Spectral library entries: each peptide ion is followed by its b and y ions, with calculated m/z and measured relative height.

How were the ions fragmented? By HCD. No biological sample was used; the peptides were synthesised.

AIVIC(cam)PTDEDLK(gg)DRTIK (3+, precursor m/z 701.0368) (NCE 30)
[147.113, 7] "y1"
[185.128, 42] "b2"
[260.197, 2] "y2"
[284.197, 28] "b3"
[397.281, 4] "b4"
[494.301, 2] "y7++"
[517.346, 9] "y4"
[616.336, 5] "y9++"
[632.373, 3] "y5"
[673.849, 4] "y10++"
[724.373, 9] "y11++"
[772.899, 100] "y12++"
[852.915, 78] "y13++"
[874.510, 5] "y6"
[909.457, 36] "y14++"
[958.991, 29] "y15++"
[987.595, 8] "y7"
[1102.621, 5] "y8"
[1231.664, 6] "y9"
[1346.691, 3] "y10"
[1544.792, 8] "y12"

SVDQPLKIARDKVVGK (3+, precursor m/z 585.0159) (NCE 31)
[147.113, 36] "y1"
[187.108, 37] "b2"
[204.134, 13] "y2"
[302.135, 12] "b3"
[303.203, 10] "y3"
[402.271, 3] "y4"
[430.193, 4] "b4"
[436.769, 1] "y8++"
[493.311, 2] "y9++"
[530.366, 3] "y5"
[557.359, 3] "y10++"
[612.341, 2] "b11++"
[613.901, 4] "y11++"
[645.393, 2] "y6"
[662.427, 91] "y12++"
[676.388, 2] "b12++"
[725.922, 4] "b13++"
[726.456, 22] "y13++"
[775.457, 23] "b14++"
[783.970, 100] "y14++"
[803.967, 4] "b15++"
[872.531, 1] "y8"
[985.615, 1] "y9"
[1113.710, 1] "y10"
[1323.847, 2] "y12"

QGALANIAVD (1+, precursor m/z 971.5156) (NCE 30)
[186.087, 40] "b2"
[257.124, 70] "b3"
[304.150, 11] "y3"
[370.208, 100] "b4"
[441.246, 45] "b5"
[555.289, 49] "b6"
[668.373, 32] "b7"
[739.410, 40] "b8"

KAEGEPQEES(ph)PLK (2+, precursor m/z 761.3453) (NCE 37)
[147.113, 92] "y1"
[200.139, 39] "b2"
[260.197, 26] "y2"
[329.182, 37] "b3"
[357.250, 92] "y3"
[386.203, 13] "b4"
[515.246, 100] "b5"
[524.248, 18] "y4"
[740.357, 16] "b7"
[869.400, 32] "b8"
[998.443, 21] "b9"
[1007.445, 87] "y8"
[1193.509, 16] "y10"
[1393.588, 13] "y12"

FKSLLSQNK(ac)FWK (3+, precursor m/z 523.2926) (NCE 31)
[147.113, 40] "y1"
[240.634, 1] "y3++"
[276.171, 22] "b2"
[295.189, 3] "b5++"
[325.687, 5] "y4++"
[333.192, 55] "y2"
[338.705, 5] "b6++"
[363.203, 8] "b3"
[446.737, 2] "y6++"
[476.287, 32] "b4"
[480.261, 56] "y3"
[490.253, 10] "y7++"
[544.809, 5] "b9++"
[589.371, 26] "b5"
[650.366, 48] "y4"
[676.403, 11] "b6"
[710.901, 8] "y11++"
[711.382, 2] "b11++"
[764.409, 100] "y5"
[804.461, 6] "b7"
[892.468, 18] "y6"
[918.504, 7] "b8"
[979.500, 28] "y7"
[1088.610, 2] "b9"
[1092.584, 5] "y8"
[1235.678, 2] "b10"

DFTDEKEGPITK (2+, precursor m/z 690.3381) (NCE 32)
[147.113, 65] "y1"
[248.160, 15] "y2"
[263.103, 100] "b2"
[364.150, 27] "b3"
[479.177, 16] "b4"
[508.767, 20] "y9++"
[559.290, 60] "y10++"
[632.825, 27] "y11++"
[772.456, 49] "y7"
[901.499, 53] "y8"
[1016.526, 80] "y9"
[1117.573, 84] "y10"

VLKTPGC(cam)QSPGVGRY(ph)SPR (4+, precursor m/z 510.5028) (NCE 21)
[213.160, 8] "b2"
[356.838, 5] "y9+++"
[378.707, 3] "b7++"
[385.848, 1] "y10+++"
[442.737, 2] "b8++"
[486.253, 6] "b9++"
[533.236, 5] "y14+++"
[534.753, 27] "y9++"
[566.919, 6] "y15+++"
[578.269, 16] "y10++"
[609.617, 100] "y16+++"
[642.298, 3] "y11++"
[647.312, 40] "y17+++"
[722.314, 1] "y12++"
[756.407, 1] "b7"
[799.351, 5] "y14++"
[849.875, 3] "y15++"

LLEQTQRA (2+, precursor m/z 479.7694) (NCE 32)
[227.175, 20] "b2"
[246.156, 5] "y2"
[356.218, 2] "b3"
[374.215, 7] "y3"
[423.227, 1] "y7++"
[475.262, 22] "y4"
[603.321, 36] "y5"
[732.363, 100] "y6"
[845.448, 22] "y7"